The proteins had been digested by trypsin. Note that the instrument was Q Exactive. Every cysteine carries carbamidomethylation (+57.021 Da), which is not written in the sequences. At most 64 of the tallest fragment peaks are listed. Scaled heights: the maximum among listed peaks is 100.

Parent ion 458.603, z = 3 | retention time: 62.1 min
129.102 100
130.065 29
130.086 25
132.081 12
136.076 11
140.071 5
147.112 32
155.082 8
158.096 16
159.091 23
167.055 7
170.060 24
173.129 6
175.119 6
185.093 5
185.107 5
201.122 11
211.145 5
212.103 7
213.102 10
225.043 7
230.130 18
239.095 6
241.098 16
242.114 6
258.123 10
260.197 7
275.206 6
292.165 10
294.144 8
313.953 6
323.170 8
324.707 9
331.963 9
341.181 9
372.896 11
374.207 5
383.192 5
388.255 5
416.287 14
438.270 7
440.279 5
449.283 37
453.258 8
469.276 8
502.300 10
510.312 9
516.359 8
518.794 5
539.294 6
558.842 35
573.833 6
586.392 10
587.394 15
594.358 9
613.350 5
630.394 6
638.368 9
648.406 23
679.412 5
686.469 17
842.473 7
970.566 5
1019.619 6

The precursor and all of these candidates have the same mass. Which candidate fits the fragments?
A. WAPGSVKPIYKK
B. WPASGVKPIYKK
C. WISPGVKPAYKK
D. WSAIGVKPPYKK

Final answer: A, WAPGSVKPIYKK.

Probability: 0.99
Fragment assignments: y1-H2O+ (129.102) | y1-NH3+ (130.086) | immonium Y (136.076) | y1+ (147.112) | immonium W (159.091) | a2+ (230.130) | internal PGS (242.114) | b2+ (258.123) | y2+ (275.206) | y5++ (324.707) | internal PGSV (341.181) | y10+++ (372.896) | internal PIY (374.207) | y3+ (438.270) | internal PGSVK (469.276) | internal KPIY (502.300) | y9++ (510.312) | y10++ (558.842) | y11++ (594.358) | y5+ (648.406) | y9+ (1019.619)